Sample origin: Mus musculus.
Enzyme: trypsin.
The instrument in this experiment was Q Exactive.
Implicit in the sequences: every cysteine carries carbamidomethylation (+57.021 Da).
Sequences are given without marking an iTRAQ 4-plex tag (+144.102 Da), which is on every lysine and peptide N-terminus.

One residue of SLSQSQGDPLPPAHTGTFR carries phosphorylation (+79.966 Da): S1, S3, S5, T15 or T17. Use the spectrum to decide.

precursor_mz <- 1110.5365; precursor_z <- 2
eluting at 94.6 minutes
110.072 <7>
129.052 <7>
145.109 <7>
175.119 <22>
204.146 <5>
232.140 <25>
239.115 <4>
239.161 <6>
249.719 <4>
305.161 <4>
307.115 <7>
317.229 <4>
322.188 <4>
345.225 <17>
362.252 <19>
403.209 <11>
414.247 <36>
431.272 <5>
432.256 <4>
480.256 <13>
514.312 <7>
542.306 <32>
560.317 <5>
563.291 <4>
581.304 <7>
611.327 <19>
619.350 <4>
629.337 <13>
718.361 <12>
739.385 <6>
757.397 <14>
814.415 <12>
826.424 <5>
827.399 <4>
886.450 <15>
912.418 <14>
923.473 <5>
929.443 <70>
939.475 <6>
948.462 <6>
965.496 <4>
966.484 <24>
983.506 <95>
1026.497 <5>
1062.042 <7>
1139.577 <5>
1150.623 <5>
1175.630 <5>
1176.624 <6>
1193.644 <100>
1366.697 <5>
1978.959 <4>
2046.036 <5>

Site: S5. Peptide: SLSQS[Phospho]QGDPLPPAHTGTFR. With the modification on S5 there is a fit to b3 at 432.256 and b4 at 560.317; with it on S3 there is not. Agreement with b1 at 232.140, b2 at 345.225 and b4 at 560.317 is found for S5 but not for S1. Fits S5, not T15: y8 at 886.450, y9 at 983.506 and y11 at 1193.644.

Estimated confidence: near certain
Peak identities:
- 175.119: y1
- 322.188: y2
- 480.256: y4
- 581.304: y5
- 718.361: y6
- 886.450: y8
- 983.506: y9
- 1193.644: y11
- 232.140: b1
- 345.225: b2
- 432.256: b3
- 560.317: b4
- 305.161: y2-NH3
- 563.291: y5-H2O
- 965.496: y9-H2O
- 966.484: y9-NH3
- 1175.630: y11-H2O
- 1176.624: y11-NH3
- 414.247: b3-H2O
- 542.306: b4-H2O
- 629.337: b5-H3PO4
- 757.397: b6-H3PO4
- 814.415: b7-H3PO4
- 929.443: b8-H3PO4
- 1026.497: b9-H3PO4
- 1139.577: b10-H3PO4
- 204.146: a1
- 317.229: a2
- 239.115: HT internal
- 403.209: PPAH internal
- 110.072: immonium H
- 145.109: whole tag